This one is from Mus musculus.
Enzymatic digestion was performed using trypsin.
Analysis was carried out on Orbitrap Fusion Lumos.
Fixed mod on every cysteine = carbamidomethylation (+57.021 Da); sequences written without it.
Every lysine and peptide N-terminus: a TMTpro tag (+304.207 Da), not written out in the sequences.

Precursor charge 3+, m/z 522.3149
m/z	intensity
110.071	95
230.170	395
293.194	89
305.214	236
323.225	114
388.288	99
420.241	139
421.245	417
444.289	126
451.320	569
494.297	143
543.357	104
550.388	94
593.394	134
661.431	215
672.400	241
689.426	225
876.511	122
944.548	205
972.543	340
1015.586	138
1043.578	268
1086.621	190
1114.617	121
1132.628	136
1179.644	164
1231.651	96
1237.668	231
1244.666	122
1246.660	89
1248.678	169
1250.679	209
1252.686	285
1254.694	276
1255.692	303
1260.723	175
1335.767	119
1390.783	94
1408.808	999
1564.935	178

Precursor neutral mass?
1563.923 Da, where the mass equals 3 times (m/z − 1.00728).

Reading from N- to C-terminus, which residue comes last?
Lysine (K).

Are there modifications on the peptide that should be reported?
No modification to report.

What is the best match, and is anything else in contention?
1. RVEPGEAAK | 99%

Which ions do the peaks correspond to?
m/z 305.21: cleaved tag
m/z 451.32: y1
m/z 543.36: b2-NH3
m/z 593.39: y3
m/z 661.43: a3
m/z 672.40: b3-NH3
m/z 689.43: b3
m/z 876.51: y6
m/z 944.55: a6
m/z 972.54: b6
m/z 1015.59: a7
m/z 1043.58: b7
m/z 1086.62: a8
m/z 1114.62: b8
m/z 1564.94: precursor

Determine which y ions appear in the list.
y1, y3 and y6.

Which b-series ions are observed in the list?
b3, b6, b7 and b8.

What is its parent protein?
UPF0690 protein C1orf52 homolog (Q9CWU4), residues 169 to 177.